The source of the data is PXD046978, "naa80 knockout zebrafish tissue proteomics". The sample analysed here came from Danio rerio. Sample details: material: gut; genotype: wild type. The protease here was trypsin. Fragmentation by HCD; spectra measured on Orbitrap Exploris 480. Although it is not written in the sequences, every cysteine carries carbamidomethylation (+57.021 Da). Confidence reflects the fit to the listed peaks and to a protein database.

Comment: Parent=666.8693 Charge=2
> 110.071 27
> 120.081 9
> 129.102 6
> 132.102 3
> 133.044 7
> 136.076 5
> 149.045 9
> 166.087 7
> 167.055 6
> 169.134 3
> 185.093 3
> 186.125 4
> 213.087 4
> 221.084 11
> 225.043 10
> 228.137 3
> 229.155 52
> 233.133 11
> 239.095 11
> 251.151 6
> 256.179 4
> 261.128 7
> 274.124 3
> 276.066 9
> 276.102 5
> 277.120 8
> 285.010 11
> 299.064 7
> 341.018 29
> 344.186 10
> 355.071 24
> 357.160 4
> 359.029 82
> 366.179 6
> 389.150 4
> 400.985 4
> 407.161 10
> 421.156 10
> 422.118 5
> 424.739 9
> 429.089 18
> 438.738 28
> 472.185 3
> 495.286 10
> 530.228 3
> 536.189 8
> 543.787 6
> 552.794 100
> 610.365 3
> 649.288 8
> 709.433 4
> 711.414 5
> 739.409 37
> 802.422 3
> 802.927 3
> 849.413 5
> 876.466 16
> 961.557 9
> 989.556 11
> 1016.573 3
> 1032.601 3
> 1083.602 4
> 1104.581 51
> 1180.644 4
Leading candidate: RVPVGTEHLDPL
Conf.: secure, 99%
Modified residues: none | Molecular formula: C59H97N17O18 | Precursor error: +3.2 ppm | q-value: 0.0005 | From protein: Arachidonate--CoA ligase (slc27a4, Q567D7) | Position in protein: 210-221 | Protein's organism: Danio rerio | Specificity: one end was not made by the enzyme | Order not shown by the fragments: R1-V2, P3-T6
Peaks accounted for: Imm-H (110.071), y(1) (132.102), DP-CO internal (185.093), DP internal (213.087), y(2) (229.155), HL internal (251.151), b(2) (256.179), y(3) (344.186), HLD internal (366.179), b(8)(2+) (438.738), b(9)(2+) (495.286), b(10)-H2O(2+) (543.787), b(10)(2+) (552.794), b(6) (610.365), a(7) (711.414), b(7) (739.409), b(8) (876.466), a(9) (961.557), b(9) (989.556), b(10) (1104.581)